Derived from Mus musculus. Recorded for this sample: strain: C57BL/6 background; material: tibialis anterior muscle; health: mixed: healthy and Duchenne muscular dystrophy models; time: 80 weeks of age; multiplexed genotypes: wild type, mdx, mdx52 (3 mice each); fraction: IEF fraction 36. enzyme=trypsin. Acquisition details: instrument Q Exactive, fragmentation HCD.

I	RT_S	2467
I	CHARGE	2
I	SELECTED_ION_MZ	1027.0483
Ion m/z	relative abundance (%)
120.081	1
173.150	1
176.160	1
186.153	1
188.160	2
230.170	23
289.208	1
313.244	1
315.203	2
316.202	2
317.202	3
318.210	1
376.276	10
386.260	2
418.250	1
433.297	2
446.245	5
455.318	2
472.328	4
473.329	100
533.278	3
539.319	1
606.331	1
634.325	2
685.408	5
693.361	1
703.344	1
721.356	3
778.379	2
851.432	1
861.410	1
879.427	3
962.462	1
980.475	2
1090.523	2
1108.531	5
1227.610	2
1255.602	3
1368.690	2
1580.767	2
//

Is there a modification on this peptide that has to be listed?
Yes (a TMT 6/10/11-plex tag on the N-terminus and a TMT 6/10/11-plex tag on K15).

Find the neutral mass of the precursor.
2052.082 Da, obtained as 2 × (m/z − 1.00728).

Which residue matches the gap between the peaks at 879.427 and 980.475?
The two peaks differ by 101.048; this matches threonine (T), residue mass 101.048.

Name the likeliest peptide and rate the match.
{"[TMT6plex]-SESTSGTTQFIPDPK[TMT6plex]": "99%"}

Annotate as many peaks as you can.
- immonium F, 120.08
- whole tag, 230.17
- a1, 289.21
- b1, 317.20
- y1, 376.28
- a2, 418.25
- b2, 446.25
- y2-18, 455.32
- y2, 473.33
- b3, 533.28
- a4, 606.33
- b4, 634.33
- y4, 685.41
- a5, 693.36
- b5-18, 703.34
- b5, 721.36
- b6, 778.38
- a7, 851.43
- b7-18, 861.41
- b7, 879.43
- b8-18, 962.46
- b8, 980.48
- b9-18, 1090.52
- b9, 1108.53
- a10, 1227.61
- b10, 1255.60
- b11, 1368.69
- b13, 1580.77